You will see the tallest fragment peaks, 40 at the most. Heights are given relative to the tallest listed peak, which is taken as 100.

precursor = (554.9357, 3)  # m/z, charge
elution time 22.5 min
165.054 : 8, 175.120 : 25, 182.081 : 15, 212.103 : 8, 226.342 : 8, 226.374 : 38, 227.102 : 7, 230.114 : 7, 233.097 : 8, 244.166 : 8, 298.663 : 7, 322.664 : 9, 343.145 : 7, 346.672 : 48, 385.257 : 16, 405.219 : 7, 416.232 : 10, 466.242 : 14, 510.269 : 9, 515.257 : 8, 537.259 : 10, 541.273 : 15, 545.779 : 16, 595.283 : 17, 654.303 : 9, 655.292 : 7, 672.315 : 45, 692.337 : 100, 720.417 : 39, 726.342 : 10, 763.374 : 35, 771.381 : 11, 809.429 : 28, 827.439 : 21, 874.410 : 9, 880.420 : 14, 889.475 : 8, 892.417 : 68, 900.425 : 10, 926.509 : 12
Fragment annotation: 175.120 (y1 +R), 466.242 (y3 +QY), 595.283 (y4 +E), 692.337 (y5 +P), 346.672 (y5²⁺), 763.374 (y6 +A), 892.417 (y7 +E), 541.273 (b5), 672.315 (b6 +M), 771.381 (b7 +V), 900.425 (b8 +E), 874.410 (y7-H2O), 654.303 (b6-H2O), 655.292 (b6-NH3), 212.103 (int. PN), 227.102 (int. PE), 343.145 (int. PNM)
Peptide matches: {"NSKPNMVEAPEQYR": "99%"}
PTMs: none
Monoisotopic mass: 1661.7832 Da
Precursor mass error: +1.3 ppm
Cleavages seen: 8 of 13
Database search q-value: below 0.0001
Residues the ladder does not order: N1-N5, Q12-Y13

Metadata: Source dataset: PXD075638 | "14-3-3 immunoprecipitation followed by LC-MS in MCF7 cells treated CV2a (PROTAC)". The sample is from Homo sapiens. Experimental condition: strain: MCF7; material: cells; extract: pan-14-3-3 immunoprecipitation. The peptides come from proteins digested with trypsin. The fragmentation method was HCD, and the measurements were made on Orbitrap Exploris 480.